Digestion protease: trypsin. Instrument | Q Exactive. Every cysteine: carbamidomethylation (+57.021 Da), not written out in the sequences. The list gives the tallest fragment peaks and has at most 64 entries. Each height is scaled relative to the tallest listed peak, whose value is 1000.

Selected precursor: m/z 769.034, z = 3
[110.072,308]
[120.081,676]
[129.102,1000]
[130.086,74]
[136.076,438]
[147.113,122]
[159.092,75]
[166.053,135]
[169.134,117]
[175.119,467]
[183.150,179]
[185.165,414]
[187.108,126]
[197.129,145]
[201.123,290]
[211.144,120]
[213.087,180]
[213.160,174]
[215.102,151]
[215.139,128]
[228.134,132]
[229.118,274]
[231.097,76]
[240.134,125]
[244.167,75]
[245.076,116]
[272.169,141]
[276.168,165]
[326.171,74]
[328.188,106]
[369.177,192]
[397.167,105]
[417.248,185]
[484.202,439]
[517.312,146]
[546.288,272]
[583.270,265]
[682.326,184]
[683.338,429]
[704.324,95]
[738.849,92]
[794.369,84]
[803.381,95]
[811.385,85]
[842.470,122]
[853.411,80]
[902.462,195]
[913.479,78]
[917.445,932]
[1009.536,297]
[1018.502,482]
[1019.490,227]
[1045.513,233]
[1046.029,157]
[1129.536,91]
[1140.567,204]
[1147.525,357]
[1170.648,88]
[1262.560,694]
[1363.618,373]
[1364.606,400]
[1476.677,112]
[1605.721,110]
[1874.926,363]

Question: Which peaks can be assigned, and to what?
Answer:
imm. H: 110.072
imm. F: 120.081
y1+: 175.119
int(DV-CO): 187.108
int(LT-H2O): 197.129
int(VE-CO): 201.123
int(DV): 215.102
int(LT): 215.139
int(VE): 229.118
a2+: 231.097
int(DE): 245.076
int(VVE): 328.188
b3-H2O+: 369.177
y3+: 417.248
b4-H2O+: 484.202
y4+: 546.288
b5-H2O+: 583.270
y5+: 683.338
y12++: 738.849
y13-H2O++: 794.369
y13++: 803.381
b7-H2O+: 811.385
y7+: 917.445
y8+: 1018.502
y9-H2O+: 1129.536
y9+: 1147.525
y10+: 1262.560
y11+: 1363.618
y12+: 1476.677
y13+: 1605.721

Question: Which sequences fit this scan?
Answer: EEKDVVELTDETFSHELER
Estimated confidence: 0.99